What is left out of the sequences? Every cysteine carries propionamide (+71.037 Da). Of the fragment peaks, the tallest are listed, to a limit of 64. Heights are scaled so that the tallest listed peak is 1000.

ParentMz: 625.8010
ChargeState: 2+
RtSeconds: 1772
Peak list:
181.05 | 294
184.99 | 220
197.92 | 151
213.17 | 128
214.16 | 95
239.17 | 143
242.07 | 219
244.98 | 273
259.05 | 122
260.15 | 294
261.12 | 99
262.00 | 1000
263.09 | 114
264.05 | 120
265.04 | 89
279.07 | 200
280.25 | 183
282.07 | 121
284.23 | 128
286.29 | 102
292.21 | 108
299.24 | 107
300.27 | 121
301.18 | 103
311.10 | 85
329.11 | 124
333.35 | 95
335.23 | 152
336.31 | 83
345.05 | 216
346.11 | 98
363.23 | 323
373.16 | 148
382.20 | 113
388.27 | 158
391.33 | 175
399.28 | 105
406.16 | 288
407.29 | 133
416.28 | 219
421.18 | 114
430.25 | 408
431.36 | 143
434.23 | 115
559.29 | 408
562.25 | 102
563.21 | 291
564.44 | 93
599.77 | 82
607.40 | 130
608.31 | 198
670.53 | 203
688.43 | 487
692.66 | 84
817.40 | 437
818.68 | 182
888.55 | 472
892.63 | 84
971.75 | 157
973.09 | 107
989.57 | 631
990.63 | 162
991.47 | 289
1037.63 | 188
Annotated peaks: y2 260.15, y3 373.16, y4 430.25, y5 559.29, y6 688.43, y7 817.40, y8 888.55, y9 989.57, b2 262.00, b3 363.23, b4 434.23, b5 563.21, b9 991.47, b2-NH3 244.98, b4-H2O 416.28, a3 335.23, a4 406.16, y4 M+1 431.36, y9 M+1 990.63
First choice: NM[Oxidation]TAEEEGLLK - confident
Chemical formula: C51H87N13O21S
Monoisotopic mass: 1249.5860 Da
Error: +1.1 ppm
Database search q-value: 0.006
Taxon: Mus musculus
Precursor neutral mass: 1249.587 Da
Termini: one end was not made by the enzyme
Stretches of unproven order: N1-M2, L10-K11

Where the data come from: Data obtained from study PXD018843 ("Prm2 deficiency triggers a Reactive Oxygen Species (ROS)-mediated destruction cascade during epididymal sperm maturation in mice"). This one is from Mus musculus. The peptides result from digestion with trypsin. Fragmentation was carried out by CID, with LTQ Orbitrap Elite as the instrument. Fragments were measured at unit resolution, so match them within 0.5 m/z.